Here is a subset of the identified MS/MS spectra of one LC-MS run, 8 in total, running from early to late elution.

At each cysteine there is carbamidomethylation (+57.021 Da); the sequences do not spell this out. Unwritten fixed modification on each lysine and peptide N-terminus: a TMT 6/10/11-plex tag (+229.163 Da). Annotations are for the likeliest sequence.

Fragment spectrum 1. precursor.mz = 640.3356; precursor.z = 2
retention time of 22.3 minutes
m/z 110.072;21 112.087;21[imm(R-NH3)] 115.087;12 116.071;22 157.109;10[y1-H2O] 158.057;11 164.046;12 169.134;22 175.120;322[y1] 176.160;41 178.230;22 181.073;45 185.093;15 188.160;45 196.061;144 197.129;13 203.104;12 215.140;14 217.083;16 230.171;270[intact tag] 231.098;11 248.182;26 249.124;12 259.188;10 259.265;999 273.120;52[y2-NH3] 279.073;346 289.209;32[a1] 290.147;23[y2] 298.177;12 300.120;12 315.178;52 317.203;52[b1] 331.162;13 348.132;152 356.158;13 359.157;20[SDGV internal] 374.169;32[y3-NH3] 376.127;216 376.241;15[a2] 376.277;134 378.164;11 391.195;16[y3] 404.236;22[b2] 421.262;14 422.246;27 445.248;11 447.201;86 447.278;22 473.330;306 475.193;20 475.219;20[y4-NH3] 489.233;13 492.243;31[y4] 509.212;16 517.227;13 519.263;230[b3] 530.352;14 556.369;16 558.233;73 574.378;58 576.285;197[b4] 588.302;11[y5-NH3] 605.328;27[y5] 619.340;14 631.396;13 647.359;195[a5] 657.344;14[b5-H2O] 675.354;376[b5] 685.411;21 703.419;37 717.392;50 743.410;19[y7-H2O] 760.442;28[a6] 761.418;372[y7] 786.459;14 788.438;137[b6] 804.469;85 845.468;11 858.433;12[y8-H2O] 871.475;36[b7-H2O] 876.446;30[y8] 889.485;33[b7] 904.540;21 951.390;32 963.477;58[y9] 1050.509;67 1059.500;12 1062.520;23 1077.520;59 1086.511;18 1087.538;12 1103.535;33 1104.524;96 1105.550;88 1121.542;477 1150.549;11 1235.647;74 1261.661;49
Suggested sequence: SSDGVITTDR
Est. probability: 99%
Modifications: only the fixed ones
Share of listed intensity explained: 38%
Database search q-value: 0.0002
Residues the ladder does not order: none

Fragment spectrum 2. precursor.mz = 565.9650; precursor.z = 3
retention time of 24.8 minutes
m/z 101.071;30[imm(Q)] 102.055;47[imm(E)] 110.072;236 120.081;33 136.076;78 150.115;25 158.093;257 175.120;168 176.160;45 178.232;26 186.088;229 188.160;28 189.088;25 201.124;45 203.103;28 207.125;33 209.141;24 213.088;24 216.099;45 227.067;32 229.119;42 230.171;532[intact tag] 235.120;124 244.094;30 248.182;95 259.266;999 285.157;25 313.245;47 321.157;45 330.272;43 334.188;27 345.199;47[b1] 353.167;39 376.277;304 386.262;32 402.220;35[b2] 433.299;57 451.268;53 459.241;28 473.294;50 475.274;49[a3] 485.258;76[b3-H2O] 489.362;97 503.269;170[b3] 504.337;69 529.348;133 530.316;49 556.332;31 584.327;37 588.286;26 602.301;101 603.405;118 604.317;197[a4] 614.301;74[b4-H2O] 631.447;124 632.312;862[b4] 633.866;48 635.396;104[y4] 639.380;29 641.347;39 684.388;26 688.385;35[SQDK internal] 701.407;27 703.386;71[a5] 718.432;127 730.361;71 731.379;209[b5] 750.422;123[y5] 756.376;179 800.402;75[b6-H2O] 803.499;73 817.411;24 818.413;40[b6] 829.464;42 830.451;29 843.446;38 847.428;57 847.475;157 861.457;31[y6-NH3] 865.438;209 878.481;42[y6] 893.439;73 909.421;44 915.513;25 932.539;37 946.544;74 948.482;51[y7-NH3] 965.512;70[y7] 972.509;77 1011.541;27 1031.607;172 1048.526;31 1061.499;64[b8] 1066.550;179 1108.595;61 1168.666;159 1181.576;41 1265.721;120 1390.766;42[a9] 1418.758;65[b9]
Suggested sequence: DGTEVSQDKTSA
Est. probability: 99%
Modifications: only the fixed ones
Share of listed intensity explained: 33%
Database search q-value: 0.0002
Residues the ladder does not order: T10-A12

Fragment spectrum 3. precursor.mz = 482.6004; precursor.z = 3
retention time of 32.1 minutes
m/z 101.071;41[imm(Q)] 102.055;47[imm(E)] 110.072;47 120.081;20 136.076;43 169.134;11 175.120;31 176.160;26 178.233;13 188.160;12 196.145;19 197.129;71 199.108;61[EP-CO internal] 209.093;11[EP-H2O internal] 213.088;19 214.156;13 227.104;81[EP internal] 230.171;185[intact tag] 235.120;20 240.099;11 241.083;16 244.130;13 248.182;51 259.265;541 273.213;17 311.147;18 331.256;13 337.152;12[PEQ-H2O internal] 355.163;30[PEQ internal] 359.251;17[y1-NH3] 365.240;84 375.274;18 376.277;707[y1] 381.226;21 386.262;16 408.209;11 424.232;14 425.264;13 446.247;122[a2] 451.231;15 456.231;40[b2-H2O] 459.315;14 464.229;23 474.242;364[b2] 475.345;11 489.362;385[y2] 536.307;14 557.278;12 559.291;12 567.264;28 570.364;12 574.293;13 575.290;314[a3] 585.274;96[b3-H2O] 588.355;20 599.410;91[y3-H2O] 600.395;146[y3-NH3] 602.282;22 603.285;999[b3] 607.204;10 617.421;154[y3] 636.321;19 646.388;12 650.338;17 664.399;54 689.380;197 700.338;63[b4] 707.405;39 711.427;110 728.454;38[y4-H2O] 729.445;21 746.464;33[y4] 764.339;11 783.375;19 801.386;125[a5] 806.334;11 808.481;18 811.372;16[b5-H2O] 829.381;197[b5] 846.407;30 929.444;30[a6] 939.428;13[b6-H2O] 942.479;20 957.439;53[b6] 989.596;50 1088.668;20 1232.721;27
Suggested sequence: DEEPEQIK
Est. probability: 99%
Modifications: only the fixed ones
Share of listed intensity explained: 68%
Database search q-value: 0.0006
Residues the ladder does not order: D1-E2

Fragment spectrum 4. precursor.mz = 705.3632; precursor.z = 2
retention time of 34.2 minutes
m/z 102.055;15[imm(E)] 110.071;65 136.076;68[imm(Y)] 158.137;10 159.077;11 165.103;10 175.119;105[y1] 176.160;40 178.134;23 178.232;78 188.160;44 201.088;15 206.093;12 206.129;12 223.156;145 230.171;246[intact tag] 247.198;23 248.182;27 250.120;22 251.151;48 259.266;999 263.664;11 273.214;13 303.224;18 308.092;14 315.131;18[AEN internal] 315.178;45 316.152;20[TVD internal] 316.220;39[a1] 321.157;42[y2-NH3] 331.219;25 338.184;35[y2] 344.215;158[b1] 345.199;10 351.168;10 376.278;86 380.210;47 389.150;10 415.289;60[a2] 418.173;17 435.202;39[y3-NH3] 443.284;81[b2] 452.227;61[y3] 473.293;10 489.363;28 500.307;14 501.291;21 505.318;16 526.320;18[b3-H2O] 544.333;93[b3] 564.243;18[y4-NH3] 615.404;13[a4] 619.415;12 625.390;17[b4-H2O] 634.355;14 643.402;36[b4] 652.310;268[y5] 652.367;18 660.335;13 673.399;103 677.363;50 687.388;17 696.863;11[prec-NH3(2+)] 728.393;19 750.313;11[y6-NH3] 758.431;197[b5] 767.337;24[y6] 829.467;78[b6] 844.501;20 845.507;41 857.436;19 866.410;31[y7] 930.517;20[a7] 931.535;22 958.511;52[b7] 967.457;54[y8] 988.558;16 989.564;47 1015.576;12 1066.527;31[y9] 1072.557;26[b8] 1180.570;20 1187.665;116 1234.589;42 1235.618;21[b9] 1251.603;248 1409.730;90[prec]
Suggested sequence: NVTVDAENYR
Est. probability: 99%
Modifications: only the fixed ones
Share of listed intensity explained: 43%
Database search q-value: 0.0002
Residues the ladder does not order: none

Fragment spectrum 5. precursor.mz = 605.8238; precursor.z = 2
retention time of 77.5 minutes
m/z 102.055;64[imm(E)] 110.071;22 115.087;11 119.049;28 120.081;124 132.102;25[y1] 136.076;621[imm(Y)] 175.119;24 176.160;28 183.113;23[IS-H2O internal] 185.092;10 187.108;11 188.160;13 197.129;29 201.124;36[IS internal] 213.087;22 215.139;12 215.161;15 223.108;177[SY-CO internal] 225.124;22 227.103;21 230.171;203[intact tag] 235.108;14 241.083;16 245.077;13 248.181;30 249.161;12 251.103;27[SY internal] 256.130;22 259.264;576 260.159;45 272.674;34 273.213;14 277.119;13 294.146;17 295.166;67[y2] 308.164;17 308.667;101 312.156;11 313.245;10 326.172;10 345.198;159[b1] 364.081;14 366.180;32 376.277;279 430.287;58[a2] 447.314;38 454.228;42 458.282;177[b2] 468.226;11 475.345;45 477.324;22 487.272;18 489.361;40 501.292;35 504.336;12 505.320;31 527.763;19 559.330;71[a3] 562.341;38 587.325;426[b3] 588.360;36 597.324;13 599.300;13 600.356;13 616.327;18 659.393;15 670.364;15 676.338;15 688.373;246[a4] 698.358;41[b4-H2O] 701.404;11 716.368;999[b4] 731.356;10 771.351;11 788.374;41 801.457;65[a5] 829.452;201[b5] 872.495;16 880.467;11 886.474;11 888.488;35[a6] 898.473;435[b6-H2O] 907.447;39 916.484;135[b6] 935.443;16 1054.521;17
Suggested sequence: DIEEISYL
Est. probability: 99%
Modifications: only the fixed ones
Share of listed intensity explained: 65%
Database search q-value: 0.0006
Residues the ladder does not order: none

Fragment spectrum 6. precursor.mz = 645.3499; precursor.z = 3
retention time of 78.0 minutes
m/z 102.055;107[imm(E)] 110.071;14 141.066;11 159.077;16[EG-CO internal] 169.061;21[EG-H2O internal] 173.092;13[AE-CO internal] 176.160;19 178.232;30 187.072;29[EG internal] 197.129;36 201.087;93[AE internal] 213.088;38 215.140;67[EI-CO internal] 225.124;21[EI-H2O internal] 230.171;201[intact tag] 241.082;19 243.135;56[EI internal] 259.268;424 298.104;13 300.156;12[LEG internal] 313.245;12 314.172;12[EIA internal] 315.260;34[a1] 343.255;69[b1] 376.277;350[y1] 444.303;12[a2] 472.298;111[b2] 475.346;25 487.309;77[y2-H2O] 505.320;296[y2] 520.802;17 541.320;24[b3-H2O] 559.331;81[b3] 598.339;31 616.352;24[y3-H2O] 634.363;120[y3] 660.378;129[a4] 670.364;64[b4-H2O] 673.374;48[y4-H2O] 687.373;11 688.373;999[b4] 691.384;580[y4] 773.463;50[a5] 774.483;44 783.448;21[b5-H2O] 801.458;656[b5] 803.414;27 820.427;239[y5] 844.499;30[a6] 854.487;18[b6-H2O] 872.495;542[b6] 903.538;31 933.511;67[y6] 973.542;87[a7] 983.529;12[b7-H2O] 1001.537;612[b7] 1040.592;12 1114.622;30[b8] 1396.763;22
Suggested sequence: IESEIAELEGEEK
Est. probability: 99%
Modifications: only the fixed ones
Share of listed intensity explained: 88%
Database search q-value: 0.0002
Residues the ladder does not order: none

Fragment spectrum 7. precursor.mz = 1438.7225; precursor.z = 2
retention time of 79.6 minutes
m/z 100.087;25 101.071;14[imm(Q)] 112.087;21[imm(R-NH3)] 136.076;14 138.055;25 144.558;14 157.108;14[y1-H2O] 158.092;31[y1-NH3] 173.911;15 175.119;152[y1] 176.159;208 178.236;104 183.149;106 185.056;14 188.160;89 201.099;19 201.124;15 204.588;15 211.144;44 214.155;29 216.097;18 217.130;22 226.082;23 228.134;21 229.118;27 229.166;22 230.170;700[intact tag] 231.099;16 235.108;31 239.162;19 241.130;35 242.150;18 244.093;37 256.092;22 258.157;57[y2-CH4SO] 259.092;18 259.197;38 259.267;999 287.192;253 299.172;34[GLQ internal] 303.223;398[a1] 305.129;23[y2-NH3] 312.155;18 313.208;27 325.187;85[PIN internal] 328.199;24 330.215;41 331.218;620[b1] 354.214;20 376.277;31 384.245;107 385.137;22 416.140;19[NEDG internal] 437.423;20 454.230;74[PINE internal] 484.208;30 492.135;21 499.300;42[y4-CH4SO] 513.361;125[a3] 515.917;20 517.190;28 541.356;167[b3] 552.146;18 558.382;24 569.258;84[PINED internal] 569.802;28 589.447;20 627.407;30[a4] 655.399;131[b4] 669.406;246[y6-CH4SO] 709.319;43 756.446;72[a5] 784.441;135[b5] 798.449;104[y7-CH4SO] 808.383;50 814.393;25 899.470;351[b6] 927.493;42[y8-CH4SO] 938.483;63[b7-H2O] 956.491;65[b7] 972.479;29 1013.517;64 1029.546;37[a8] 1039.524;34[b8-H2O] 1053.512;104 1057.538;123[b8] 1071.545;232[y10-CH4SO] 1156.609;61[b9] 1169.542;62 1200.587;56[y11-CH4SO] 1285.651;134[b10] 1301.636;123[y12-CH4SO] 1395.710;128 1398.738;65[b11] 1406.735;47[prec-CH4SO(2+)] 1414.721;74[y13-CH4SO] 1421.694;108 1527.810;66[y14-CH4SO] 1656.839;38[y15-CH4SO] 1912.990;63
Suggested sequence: TPINEDGTVEIITEGSEEGLQIM(ox)R
Est. probability: 90%
Modifications: oxidation on M23
Share of listed intensity explained: 59%
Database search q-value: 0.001
Residues the ladder does not order: P2-I3, I12-M23

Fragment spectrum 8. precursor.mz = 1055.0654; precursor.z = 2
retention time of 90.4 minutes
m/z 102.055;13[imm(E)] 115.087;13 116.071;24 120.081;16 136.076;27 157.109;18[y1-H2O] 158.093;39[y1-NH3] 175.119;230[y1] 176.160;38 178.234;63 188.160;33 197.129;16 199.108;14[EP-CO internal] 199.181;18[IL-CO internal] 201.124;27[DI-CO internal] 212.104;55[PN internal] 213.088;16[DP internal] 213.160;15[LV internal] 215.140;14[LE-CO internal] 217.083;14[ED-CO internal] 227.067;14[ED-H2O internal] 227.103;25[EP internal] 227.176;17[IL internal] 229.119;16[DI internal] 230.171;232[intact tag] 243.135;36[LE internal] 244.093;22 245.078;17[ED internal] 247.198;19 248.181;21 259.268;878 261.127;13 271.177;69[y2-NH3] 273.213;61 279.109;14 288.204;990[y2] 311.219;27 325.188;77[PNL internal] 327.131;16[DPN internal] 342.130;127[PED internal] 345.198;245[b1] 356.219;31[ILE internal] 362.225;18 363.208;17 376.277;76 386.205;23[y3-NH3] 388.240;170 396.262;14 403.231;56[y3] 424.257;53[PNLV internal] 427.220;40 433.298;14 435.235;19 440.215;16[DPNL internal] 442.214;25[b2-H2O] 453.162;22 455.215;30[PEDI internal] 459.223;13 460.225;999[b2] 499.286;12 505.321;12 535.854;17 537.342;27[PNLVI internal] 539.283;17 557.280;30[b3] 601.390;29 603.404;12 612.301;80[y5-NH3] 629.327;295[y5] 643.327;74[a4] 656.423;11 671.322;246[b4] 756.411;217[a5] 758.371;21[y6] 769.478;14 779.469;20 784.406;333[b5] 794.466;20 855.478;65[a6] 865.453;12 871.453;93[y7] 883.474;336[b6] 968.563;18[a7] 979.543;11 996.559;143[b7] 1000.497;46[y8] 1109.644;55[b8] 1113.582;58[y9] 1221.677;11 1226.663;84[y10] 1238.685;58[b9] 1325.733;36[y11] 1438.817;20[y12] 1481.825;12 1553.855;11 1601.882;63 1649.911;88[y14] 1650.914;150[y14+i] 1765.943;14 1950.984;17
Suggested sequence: DDPNLVILEIEPEDIR
Est. probability: 99%
Modifications: only the fixed ones
Share of listed intensity explained: 75%
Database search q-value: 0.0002
Residues the ladder does not order: P12-E13

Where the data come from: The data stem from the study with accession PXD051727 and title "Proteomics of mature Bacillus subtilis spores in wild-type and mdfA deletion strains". This sample is of Bacillus subtilis PY79 origin. Conditions of this sample: strain: PY79; material: mature spores; extract: high pH reversed-phase peptide fraction; fraction: 1. Peptides were produced with trypsin as the protease. Data acquired on Orbitrap Fusion.